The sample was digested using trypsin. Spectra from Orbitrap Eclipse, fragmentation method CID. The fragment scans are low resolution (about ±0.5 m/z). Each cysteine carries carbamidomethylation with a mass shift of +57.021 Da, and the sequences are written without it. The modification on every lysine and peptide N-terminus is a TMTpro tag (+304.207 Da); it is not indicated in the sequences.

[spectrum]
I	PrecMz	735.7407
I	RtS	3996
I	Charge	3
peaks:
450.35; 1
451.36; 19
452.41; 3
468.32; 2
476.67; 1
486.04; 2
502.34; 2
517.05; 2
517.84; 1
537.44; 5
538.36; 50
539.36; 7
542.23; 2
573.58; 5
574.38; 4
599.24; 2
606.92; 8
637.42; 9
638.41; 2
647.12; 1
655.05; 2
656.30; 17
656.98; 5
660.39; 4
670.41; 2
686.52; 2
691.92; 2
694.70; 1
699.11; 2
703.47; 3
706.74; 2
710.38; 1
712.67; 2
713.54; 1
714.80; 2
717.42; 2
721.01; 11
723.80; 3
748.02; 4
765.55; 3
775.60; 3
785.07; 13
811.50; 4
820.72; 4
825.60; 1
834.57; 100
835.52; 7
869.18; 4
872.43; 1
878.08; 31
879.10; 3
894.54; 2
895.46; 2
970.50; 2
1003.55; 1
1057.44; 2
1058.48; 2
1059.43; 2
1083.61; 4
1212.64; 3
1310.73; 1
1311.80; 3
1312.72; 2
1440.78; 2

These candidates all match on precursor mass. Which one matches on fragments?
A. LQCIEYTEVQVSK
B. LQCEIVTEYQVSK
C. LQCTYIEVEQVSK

C

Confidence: 99%
Interpreted peaks: y1 451.36, y1 iso1 452.41, y2 538.36, y2 iso1 539.36, b7²⁺ 606.92, y3 637.42, y3 iso1 638.41, b8²⁺ 656.30, b9²⁺ 721.01, y4 765.55, b10²⁺ 785.07, b11²⁺ 834.57, b12-H2O²⁺ 869.18, b12²⁺ 878.08, b6 1083.61, b7 1212.64, b8 1311.80, b8 iso1 1312.72, b9 1440.78